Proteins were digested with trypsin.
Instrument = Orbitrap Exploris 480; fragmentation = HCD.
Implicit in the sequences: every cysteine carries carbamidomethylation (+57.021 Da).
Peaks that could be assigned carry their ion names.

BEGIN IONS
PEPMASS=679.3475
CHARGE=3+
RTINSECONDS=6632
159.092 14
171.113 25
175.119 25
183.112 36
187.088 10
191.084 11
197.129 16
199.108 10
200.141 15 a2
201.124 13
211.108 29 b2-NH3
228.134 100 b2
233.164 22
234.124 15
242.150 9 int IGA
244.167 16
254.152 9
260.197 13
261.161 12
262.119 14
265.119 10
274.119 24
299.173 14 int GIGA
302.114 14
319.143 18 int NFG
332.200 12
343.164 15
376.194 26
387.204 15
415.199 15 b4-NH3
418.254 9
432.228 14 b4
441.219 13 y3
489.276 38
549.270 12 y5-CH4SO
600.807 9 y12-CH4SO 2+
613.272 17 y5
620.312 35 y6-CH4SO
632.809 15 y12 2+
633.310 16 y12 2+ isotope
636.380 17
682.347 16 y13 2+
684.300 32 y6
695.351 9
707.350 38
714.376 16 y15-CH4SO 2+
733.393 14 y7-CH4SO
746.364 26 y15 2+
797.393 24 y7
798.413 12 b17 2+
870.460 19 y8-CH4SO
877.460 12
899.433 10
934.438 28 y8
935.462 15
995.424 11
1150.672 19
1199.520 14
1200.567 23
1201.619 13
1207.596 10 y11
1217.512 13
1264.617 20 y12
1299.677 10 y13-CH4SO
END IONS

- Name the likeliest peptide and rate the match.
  {"LNFGIGAVGSSVHLAGDM[Oxidation]FK": "firm"}